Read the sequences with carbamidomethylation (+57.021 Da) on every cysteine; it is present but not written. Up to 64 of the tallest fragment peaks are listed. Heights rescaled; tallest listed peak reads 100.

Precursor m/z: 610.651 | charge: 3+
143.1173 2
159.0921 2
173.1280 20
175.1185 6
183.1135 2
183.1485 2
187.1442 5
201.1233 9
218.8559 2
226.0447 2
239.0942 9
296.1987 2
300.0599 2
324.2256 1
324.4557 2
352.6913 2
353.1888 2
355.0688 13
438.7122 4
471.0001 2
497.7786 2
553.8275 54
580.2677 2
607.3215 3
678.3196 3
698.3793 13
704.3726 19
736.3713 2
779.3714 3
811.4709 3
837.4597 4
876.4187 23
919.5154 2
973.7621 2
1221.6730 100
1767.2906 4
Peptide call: TVGTPLINSAPTGDFSPR
Chance of being right: 90%
Bonds covered: 6 of 17; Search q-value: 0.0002; Protein: Mediator of RNA polymerase II transcription subunit 4 (mdt-4, Q23523); Protein positions: 212-229; Protein's organism: Caenorhabditis elegans; Neutral mass: 1828.931 Da
Annotated peaks: 173.1280 [a2] | 175.1185 [y1] | 183.1135 [b2-H2O] | 201.1233 [b2] | 324.2256 [internal PLI] | 438.7122 [y8^2] | 678.3196 [y6] | 736.3713 [y14^2] | 779.3714 [y7] | 876.4187 [y8]

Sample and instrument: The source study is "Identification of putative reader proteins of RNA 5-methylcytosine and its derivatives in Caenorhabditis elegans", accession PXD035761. The sample originates from Caenorhabditis elegans. enzyme=trypsin. Spectrometer: Q Exactive. Multiply charged fragments may be listed at their singly charged m/z, since the data were charge-deconvoluted.